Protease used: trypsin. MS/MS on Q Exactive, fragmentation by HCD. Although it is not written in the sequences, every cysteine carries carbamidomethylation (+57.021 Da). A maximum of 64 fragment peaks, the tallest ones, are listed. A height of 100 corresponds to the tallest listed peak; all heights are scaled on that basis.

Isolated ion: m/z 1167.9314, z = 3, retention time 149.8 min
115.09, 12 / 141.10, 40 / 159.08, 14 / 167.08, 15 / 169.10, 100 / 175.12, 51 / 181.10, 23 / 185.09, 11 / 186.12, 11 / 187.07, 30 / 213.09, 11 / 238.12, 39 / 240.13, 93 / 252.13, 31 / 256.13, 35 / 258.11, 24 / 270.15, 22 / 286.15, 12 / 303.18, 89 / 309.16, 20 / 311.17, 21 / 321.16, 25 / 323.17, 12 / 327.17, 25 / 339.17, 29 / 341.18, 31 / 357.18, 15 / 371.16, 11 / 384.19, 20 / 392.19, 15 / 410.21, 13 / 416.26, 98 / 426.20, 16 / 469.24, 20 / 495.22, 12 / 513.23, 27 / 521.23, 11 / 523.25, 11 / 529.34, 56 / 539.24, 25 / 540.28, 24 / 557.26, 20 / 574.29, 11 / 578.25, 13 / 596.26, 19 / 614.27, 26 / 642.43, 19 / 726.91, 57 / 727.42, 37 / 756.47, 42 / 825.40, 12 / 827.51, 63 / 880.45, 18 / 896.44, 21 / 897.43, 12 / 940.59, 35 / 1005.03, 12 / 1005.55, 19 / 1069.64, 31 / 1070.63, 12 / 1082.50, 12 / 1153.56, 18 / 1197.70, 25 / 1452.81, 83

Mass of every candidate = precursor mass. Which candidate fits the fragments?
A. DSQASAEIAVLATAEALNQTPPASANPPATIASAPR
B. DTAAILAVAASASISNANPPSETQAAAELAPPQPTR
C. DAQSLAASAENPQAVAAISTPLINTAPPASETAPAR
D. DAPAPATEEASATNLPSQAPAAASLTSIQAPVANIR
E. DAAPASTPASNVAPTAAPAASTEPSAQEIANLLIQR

E = DAAPASTPASNVAPTAAPAASTEPSAQEIANLLIQR. The b and y ions that match come to 1 for A, 1 for B, 2 for C, 3 for D and 19 for E.

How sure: 99%
Peak labels: 175.12 [y1]; 303.18 [y2]; 416.26 [y3]; 529.34 [y4]; 642.43 [y5]; 756.47 [y6]; 827.51 [y7]; 940.59 [y8]; 1069.64 [y9]; 1197.70 [y10]; 1452.81 [y13]; 726.91 [y13++]; 1005.03 [y19++]; 187.07 [b2]; 258.11 [b3]; 426.20 [b5]; 513.23 [b6]; 614.27 [b7]; 1082.50 [b12]; 286.15 [y2-NH3]; 495.22 [b6-H2O]; 596.26 [b7-H2O]; 159.08 [a2]; 141.10 [internal AP-CO]; 167.08 [internal PS-H2O]; 169.10 [internal AP]; 185.09 [internal PS]; 238.12 [internal PAS-H2O]; 240.13 [internal AAP]; 252.13 [internal TPA-H2O]; 256.13 [internal PAS]; 270.15 [internal TPA]; 311.17 [internal AAPA]; 327.17 [internal APAS]; 341.18 [internal APTA]; 357.18 [internal PAST]; 384.19 [internal PSAQ]; 469.24 [internal PASNV]; 540.28 [internal PASNVA]; 557.26 [internal PAASTE]